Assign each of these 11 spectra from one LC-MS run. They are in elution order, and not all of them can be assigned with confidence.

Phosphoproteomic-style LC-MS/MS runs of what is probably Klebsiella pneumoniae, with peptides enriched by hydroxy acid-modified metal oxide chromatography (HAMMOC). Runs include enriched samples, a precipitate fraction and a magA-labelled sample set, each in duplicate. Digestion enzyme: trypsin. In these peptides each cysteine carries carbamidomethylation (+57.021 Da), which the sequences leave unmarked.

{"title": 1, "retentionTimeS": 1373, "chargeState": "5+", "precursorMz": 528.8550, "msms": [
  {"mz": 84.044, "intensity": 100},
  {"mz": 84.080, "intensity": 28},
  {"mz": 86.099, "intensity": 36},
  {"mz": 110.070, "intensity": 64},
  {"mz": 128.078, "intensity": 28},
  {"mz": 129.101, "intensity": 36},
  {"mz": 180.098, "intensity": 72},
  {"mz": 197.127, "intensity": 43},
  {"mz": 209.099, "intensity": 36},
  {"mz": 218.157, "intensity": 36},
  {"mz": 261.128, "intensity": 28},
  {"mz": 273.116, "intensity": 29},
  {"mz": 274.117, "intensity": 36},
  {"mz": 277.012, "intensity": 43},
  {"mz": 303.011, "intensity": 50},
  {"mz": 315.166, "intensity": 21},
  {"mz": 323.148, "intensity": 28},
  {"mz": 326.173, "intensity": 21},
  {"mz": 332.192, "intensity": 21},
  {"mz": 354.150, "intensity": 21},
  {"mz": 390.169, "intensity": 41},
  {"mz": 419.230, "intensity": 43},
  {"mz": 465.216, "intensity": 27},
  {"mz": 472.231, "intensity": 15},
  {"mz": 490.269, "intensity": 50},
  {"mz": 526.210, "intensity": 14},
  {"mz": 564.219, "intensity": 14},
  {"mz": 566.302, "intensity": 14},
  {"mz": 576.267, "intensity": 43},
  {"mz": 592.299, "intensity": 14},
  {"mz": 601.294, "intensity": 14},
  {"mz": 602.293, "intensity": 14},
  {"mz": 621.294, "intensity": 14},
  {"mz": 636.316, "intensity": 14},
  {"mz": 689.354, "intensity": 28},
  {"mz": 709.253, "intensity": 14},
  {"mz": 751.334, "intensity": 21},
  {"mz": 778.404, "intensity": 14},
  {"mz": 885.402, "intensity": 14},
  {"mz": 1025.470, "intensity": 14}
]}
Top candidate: LM[Oxidation]EIAQQQHAQQQAGSADAQASNAK, probable
Modified residues: oxidation on M2
Calculated mass: 2639.2358 Da
Precursor mass error: +1.1 ppm
Share of listed intensity explained: 56%
Bonds covered: 7 of 24
Stretches of unproven order: L1-M2, I4-D18, A19-Q20, A24-K25
Assignments:
E-18 immonium	84.044
K-17 immonium	84.080
L/I immonium	86.099
H immonium	110.070
y1-18	129.101
b2-64	197.127
y2	218.157
b2	261.128
internal-ASN	273.116
y3-17	315.166
b3-64	326.173
y3	332.192
b3	390.169
y4	419.230
internal-QQHA	465.216
y5	490.269
y6-17	601.294
y7	689.354
y20-17(2+)	1025.470

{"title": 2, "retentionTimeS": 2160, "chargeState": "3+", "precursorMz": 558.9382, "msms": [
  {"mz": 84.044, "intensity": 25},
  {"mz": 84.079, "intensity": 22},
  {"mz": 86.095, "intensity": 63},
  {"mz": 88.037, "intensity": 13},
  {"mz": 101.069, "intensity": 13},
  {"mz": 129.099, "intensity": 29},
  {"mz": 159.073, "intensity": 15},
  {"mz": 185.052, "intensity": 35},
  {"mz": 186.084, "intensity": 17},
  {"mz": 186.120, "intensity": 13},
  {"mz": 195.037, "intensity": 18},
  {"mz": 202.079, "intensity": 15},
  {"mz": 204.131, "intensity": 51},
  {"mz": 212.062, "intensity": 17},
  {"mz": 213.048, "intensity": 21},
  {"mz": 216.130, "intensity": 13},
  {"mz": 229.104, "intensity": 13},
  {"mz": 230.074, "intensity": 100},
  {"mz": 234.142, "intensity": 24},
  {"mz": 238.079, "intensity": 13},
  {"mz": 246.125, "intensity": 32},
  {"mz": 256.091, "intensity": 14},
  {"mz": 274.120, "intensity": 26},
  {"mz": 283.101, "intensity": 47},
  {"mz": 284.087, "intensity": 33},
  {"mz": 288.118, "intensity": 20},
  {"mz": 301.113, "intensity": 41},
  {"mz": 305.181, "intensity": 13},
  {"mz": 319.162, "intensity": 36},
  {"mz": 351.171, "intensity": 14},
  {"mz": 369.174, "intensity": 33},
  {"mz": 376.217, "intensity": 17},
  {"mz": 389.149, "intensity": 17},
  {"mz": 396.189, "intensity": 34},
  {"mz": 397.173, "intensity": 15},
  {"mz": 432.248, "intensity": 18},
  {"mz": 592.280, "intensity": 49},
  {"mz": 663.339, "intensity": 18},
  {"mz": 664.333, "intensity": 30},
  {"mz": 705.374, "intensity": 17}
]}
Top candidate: DNAIGDANQLSAEAASK, probable
Modified residues: none
Calculated mass: 1673.7857 Da
Precursor mass error: +4.2 ppm
Share of listed intensity explained: 59%
Bonds covered: 6 of 16
Stretches of unproven order: D1-N2, I4-L10, S11-E13, S16-K17
Assignments:
E-18 immonium	84.044
K-17 immonium	84.079
L/I immonium	86.095
a1	88.037
Q immonium	101.069
y1-18	129.099
internal-SA	159.073
internal-NA	186.084
a2	202.079
b2-18	212.062
b2-17	213.048
y2-18	216.130
b2	230.074
y2	234.142
b3-18	283.101
b3-17	284.087
internal-SAE	288.118
b3	301.113
y3	305.181
y4	376.217
b4-18	396.189
b4-17	397.173
y7	663.339

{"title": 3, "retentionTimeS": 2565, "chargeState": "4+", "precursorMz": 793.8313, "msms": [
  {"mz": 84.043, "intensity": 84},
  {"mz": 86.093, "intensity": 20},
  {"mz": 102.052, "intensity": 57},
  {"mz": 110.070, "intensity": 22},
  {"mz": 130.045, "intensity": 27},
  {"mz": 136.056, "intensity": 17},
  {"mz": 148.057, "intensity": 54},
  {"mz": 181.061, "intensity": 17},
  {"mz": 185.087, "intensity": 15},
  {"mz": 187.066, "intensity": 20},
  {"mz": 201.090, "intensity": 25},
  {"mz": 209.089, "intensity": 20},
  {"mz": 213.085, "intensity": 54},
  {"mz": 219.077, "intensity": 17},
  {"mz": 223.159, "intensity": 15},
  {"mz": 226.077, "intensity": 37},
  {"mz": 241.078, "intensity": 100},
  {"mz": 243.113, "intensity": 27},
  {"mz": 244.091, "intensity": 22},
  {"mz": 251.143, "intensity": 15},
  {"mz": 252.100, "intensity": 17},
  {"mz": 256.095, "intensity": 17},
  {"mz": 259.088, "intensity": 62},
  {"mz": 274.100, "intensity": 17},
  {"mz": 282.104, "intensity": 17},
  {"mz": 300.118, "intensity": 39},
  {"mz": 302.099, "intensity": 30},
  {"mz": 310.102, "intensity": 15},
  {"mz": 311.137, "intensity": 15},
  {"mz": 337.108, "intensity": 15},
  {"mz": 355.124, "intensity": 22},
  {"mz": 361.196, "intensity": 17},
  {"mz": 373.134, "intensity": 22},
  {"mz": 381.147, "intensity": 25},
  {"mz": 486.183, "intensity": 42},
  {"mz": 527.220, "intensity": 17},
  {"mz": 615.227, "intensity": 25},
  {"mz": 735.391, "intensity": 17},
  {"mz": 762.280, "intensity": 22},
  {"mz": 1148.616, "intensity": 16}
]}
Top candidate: DGEAM[Oxidation]ALENHLQLNDENEENQPDSGEEE, possible
Assignments:
E-18 immonium	84.043
H immonium	110.070
y1	148.057
y2-18	259.088
a3	274.100
internal-PDS-18	282.104
internal-PDS	300.118
b3	302.099
b4-18	355.124
b4	373.134
internal-ENH	381.147
internal-PDSGE	486.183
internal-PDSGEE	615.227
y7	762.280

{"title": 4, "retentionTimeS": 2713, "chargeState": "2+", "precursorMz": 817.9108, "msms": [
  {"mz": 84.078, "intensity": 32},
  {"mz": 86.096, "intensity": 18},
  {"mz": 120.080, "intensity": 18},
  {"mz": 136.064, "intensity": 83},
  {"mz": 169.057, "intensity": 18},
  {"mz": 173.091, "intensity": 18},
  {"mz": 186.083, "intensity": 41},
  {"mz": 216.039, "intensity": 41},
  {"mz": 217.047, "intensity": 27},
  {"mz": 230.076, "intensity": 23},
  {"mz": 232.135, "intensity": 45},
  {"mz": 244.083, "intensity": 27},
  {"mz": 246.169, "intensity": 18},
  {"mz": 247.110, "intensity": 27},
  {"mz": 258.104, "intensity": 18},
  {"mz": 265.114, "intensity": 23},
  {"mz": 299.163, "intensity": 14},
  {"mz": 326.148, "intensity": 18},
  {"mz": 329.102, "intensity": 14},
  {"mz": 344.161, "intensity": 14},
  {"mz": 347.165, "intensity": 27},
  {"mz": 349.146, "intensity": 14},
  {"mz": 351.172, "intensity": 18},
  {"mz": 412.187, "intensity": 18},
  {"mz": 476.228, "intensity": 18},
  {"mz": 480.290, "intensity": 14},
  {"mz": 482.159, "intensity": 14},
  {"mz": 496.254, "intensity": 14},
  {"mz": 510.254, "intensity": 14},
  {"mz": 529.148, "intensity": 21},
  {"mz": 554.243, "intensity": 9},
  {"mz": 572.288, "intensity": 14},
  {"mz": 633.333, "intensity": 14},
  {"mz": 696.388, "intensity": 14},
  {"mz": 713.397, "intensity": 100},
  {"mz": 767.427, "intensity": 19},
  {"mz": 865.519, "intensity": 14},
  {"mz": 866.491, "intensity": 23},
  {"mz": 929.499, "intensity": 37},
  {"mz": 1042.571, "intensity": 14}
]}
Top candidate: VDSSGFLTDPVVADGR, probable
Modified residues: none
Calculated mass: 1633.7948 Da
Precursor mass error: +7.5 ppm
Share of listed intensity explained: 28%
Bonds covered: 5 of 15
Stretches of unproven order: V1-F6, T8-D9, P10-A13, G15-R16
Assignments:
L/I immonium	86.096
F immonium	120.080
y2	232.135
y3	347.165
y7-17	696.388
y7	713.397
y9	929.499
y10	1042.571

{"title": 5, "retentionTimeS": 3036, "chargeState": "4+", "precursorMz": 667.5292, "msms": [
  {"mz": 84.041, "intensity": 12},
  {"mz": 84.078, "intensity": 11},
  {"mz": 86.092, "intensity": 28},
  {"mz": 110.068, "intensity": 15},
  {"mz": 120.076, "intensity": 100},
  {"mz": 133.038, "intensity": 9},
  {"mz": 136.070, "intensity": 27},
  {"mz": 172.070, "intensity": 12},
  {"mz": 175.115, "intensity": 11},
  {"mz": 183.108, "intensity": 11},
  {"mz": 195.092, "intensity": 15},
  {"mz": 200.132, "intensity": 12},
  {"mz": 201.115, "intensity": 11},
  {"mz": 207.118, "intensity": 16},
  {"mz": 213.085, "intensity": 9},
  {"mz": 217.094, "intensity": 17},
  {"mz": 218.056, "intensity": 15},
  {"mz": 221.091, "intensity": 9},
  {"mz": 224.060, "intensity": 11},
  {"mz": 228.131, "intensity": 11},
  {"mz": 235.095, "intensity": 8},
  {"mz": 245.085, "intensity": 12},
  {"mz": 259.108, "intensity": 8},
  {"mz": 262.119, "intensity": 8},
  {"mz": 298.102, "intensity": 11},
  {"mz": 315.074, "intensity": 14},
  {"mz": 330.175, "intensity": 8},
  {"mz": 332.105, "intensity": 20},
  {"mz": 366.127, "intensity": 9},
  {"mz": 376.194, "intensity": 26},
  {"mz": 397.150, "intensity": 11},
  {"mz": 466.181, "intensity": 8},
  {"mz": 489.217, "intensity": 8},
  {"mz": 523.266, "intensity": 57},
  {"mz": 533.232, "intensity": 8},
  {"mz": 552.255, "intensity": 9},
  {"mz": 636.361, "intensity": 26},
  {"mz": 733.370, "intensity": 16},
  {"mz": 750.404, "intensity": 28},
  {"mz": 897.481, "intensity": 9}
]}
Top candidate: NGCGFSFGDGCHGSDSQFNLFNSR, probable
Modified residues: only the fixed ones
Calculated mass: 2666.0663 Da
Precursor mass error: +8.0 ppm
Share of listed intensity explained: 35%
Bonds covered: 8 of 23
Stretches of unproven order: N1-G2, G4-Q17, N22-S23
Assignments:
b2	172.070
y1	175.115
b3-17	315.074
b3	332.105
y3	376.194
internal-HGSD	397.150
y4	523.266
y5	636.361
y6-17	733.370
y6	750.404
y7	897.481

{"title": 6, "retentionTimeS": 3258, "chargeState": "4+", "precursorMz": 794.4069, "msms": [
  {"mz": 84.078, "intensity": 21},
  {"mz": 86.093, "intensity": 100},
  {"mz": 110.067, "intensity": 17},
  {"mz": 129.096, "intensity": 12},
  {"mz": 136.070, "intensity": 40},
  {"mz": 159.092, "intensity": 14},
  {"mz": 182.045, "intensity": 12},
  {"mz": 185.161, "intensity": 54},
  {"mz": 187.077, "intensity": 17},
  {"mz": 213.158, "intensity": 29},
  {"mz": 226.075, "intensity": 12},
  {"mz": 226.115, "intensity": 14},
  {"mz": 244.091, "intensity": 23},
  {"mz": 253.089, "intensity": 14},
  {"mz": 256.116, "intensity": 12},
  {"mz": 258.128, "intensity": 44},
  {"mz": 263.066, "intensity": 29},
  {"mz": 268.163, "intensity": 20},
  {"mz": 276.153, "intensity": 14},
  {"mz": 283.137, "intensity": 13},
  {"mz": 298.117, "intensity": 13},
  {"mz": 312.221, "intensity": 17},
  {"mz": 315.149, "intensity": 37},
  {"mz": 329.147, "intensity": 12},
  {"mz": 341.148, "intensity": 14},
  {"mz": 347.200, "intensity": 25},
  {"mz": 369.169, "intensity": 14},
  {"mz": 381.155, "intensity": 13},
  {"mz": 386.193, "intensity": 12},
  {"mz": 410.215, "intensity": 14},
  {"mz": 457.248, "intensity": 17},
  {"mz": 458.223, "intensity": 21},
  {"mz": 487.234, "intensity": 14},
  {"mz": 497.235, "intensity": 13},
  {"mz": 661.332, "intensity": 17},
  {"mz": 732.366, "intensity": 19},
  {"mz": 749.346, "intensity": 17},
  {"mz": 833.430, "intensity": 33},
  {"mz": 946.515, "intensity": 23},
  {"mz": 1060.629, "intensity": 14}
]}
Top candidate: IVVIQDHTATLYNEGGIDM[Oxidation]AALTAWQAEK, probable
Modified residues: oxidation on M19
Calculated mass: 3173.5703 Da
Precursor mass error: +8.9 ppm
Share of listed intensity explained: 42%
Bonds covered: 8 of 28
Stretches of unproven order: I1-V2, I4-A21, W25-Q26, E28-K29
Assignments:
K-17 immonium	84.078
W immonium	159.092
a2	185.161
b2	213.158
internal-EGG	244.091
y2	276.153
b3	312.221
internal-QAE	329.147
y3	347.200
internal-QDH	381.155
y4-18	457.248
y4-17	458.223
internal-TAWQ	487.234
y5	661.332
y6	732.366
y7	833.430
y8	946.515

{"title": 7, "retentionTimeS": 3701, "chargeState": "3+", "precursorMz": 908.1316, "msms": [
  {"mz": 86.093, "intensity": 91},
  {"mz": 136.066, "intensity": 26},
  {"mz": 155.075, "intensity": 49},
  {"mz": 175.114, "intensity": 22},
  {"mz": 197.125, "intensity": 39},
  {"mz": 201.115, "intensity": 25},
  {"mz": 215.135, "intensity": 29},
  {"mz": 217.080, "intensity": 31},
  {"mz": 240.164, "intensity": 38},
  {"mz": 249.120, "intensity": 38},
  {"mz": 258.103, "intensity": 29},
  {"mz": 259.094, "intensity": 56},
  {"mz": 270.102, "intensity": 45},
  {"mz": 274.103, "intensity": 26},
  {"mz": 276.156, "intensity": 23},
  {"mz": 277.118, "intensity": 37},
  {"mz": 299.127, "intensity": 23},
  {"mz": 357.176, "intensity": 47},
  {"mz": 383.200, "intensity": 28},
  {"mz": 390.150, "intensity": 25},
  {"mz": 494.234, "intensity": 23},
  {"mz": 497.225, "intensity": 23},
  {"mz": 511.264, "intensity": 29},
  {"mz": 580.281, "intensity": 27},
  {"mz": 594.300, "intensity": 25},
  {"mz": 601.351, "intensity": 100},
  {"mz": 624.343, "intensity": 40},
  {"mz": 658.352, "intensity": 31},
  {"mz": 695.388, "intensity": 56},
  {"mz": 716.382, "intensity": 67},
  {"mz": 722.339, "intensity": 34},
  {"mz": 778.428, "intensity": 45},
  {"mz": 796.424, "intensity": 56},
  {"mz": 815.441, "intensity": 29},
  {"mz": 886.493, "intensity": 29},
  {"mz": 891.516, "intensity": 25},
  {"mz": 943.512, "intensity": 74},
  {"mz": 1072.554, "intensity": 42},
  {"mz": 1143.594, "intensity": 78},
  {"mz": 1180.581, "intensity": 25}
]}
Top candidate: EFMTTLQTGDLGTAIAEGAVDNAQLR, probable
Modified residues: none
Calculated mass: 2721.3280 Da
Precursor mass error: +16.5 ppm
Share of listed intensity explained: 35%
Bonds covered: 8 of 25
Stretches of unproven order: E1-F2, M3-I15, N22-R26
Assignments:
internal-TGD	274.103
b2	277.118
internal-EGAV	357.176
b3-18	390.150
y5	601.351
y6	716.382
y7	815.441
y8	886.493
y9	943.512
y10	1072.554
y11	1143.594

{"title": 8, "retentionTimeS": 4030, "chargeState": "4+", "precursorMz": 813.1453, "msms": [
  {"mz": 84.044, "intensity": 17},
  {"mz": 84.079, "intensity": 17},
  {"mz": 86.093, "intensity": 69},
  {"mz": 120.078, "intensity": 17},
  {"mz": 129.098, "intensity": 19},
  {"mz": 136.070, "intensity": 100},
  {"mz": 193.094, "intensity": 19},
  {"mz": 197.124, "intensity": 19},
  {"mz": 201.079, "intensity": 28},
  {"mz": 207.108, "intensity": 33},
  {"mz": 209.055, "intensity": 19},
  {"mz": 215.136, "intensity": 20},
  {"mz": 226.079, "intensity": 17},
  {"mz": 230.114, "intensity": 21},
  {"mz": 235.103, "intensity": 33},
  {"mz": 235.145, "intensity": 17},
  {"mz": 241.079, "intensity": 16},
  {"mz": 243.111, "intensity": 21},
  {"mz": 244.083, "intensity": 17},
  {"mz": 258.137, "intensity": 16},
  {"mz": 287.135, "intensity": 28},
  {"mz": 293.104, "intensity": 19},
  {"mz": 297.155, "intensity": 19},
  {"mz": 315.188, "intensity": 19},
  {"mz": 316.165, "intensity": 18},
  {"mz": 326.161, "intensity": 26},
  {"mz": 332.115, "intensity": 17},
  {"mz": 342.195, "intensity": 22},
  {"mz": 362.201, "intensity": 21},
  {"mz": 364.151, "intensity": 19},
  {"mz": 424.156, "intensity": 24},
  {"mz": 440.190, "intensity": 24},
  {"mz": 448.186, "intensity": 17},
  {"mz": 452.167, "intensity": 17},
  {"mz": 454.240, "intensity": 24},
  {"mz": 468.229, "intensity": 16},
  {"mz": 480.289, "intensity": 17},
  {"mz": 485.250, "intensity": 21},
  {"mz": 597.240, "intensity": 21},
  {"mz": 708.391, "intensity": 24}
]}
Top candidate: IQENQNVTVSCAEGDTGYVYAELLDFSVK, possible
Assignments:
E-18 immonium	84.044
K-17 immonium	84.079
F immonium	120.078
y4	480.289
b4	485.250
y6	708.391

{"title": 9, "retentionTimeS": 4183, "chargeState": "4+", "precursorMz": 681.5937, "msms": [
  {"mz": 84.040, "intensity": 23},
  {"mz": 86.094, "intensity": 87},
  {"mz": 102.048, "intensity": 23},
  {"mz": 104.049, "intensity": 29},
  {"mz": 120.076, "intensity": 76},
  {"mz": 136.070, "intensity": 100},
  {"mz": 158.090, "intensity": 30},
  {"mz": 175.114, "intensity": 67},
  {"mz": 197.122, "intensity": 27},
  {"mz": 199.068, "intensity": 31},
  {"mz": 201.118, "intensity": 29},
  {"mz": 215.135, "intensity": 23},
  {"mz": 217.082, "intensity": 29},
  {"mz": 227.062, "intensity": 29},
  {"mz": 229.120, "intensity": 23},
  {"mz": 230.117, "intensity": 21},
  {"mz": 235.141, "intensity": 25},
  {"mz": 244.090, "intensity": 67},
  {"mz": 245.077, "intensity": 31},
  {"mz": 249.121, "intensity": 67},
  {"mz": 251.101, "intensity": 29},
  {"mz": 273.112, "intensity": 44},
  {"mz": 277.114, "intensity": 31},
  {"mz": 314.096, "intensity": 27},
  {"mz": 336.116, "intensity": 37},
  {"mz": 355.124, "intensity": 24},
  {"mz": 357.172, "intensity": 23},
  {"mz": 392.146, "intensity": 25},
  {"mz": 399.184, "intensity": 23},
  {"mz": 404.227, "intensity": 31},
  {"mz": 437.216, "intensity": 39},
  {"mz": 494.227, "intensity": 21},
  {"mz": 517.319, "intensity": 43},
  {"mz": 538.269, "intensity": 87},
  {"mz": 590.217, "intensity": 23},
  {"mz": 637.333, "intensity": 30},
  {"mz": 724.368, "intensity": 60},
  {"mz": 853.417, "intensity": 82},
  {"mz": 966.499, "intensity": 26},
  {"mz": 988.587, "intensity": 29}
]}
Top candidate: NEICSFNDDIQGTAAVTVGTLIAASR, possible
Assignments:
L/I immonium	86.094
y1-17	158.090
y1	175.114
b2-17	227.062
internal-GTA	230.117
b2	244.090
b3	357.172
y4	404.227
y5	517.319
y10	988.587
Looks chimeric with: FEDESMNVGDYVEDQIESVTFDR/4 at m/z 681.80, with b2 277.114, b3 392.146, y3 437.216, y5 637.333, y6 724.368, y8 966.499

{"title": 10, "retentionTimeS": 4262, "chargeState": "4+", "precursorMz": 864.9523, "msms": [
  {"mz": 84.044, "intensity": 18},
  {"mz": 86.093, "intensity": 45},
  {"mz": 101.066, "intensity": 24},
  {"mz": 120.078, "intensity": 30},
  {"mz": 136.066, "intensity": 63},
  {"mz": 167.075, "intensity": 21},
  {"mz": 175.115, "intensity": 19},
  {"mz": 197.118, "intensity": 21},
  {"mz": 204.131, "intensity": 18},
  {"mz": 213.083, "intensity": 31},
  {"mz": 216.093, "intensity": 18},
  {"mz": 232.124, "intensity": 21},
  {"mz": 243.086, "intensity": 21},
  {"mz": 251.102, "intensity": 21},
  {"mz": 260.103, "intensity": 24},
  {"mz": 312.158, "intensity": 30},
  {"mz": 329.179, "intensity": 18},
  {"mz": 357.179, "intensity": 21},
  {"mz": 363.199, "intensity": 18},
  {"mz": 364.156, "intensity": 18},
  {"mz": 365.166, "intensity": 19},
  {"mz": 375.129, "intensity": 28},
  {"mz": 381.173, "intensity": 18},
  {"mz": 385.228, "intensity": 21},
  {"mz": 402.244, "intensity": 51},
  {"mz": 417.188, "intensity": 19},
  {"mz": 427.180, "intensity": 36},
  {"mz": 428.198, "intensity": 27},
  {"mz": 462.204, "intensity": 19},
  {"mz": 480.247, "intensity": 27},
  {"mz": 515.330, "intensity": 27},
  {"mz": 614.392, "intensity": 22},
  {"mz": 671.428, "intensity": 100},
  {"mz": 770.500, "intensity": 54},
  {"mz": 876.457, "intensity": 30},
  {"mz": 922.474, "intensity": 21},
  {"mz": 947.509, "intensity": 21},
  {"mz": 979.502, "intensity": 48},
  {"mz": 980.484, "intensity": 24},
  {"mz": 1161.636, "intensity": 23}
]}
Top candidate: VPAPDVDLDGPLQMQISQLDYNNYVGVIGIGR, probable
Modified residues: none
Calculated mass: 3455.7395 Da
Precursor mass error: +11.7 ppm
Share of listed intensity explained: 49%
Bonds covered: 10 of 31
Stretches of unproven order: V1-D5, V6-D9, P11-Y21, N22-Y24, G29-G31
Assignments:
Q-17 immonium	84.044
y1	175.115
internal-PDV	312.158
internal-QIS	329.179
internal-QLD	357.179
internal-PAPD	381.173
y4-17	385.228
y4	402.244
internal-PDVD	427.180
b5	480.247
y5	515.330
y6	614.392
y7	671.428
y8	770.500
b9	922.474
b10	979.502
y11	1161.636

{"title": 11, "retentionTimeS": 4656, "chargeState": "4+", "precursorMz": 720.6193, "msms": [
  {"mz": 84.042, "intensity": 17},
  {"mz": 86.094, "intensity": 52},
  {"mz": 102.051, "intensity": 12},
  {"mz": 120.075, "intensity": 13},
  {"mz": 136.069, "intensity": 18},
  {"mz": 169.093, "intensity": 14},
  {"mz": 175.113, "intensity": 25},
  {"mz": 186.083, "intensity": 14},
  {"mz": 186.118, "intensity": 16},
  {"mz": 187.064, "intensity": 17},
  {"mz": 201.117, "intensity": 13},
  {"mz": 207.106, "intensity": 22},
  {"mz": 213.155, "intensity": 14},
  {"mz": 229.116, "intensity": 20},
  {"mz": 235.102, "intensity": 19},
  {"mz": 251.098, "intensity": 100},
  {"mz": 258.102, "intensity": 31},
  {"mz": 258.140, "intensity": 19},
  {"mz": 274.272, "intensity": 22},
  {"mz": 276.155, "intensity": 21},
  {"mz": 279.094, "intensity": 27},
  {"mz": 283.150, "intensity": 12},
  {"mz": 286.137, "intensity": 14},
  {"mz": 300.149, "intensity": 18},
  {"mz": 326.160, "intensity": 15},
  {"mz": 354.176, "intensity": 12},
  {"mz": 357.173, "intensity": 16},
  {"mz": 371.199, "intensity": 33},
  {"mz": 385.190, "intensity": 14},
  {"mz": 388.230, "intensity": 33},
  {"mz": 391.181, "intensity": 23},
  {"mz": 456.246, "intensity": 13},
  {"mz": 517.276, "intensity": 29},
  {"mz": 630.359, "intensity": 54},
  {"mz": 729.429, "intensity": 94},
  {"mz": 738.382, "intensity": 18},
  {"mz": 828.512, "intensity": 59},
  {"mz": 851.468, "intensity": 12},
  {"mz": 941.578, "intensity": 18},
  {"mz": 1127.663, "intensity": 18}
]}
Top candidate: ANPAFSTEQAIQELGTGEALISFLDEK, possible; ANPAFSTEQAIQELGTGEALLSFLDEK, possible
Assignments (best match):
E-18 immonium	84.042
L/I immonium	86.094
b2	186.083
y2-18	258.140
y2	276.155
b3	283.150
y5(2+)	326.160
b4	354.176
y3	391.181
y6	738.382
y7	851.468